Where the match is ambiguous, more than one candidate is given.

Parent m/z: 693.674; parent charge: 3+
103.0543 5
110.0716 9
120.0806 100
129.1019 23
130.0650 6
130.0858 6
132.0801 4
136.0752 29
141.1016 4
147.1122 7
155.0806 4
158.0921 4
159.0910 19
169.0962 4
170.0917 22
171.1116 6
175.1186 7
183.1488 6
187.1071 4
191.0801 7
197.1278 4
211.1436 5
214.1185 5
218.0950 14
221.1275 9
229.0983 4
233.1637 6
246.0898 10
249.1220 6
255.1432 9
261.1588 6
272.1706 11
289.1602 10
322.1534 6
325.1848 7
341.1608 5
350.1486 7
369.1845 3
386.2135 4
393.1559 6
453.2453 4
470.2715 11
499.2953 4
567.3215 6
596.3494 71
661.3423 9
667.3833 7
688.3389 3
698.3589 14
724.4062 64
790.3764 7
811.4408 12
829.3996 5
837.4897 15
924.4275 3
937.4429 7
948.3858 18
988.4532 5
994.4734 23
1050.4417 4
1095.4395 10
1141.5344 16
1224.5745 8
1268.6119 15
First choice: M[Oxidation]TGNHIYDFFLGAPLNPR - highly likely
Mods: oxidation on M1
Chemical formula: C95H139N25O26S
Protein: Delta(24(24(1)))-sterol reductase (DASC09_059480, A0AAV5QVQ9)
Protein positions: 196-213
Neutral mass: 2078.000 Da
Fragment annotation: 175.1186 is y1, 272.1706 is y2, 386.2135 is y3, 499.2953 is y4, 596.3494 is y5, 667.3833 is y6, 724.4062 is y7, 837.4897 is y8, 948.3858 is b8, 1095.4395 is b9, 158.0921 is y1-17, 255.1432 is y2-17, 369.1845 is y3-17, 141.1016 is internal AP-28, 169.0962 is internal AP, 171.1116 is internal LG, 183.1488 is internal PL-28, 211.1436 is internal PL, 233.1637 is internal FL-28, 261.1588 is internal FL, 325.1848 is internal PLN, 110.0716 is imm(H), 120.0806 is imm(F), 136.0752 is imm(Y)

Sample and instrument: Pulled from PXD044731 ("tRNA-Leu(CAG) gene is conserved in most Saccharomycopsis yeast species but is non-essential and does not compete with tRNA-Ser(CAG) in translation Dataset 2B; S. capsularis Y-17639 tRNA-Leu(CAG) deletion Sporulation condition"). Sample species: Saccharomycopsis capsularis. The digest was prepared with trypsin. Recorded on Q Exactive. The software merged each recognised isotope cluster into one peak at charge 1.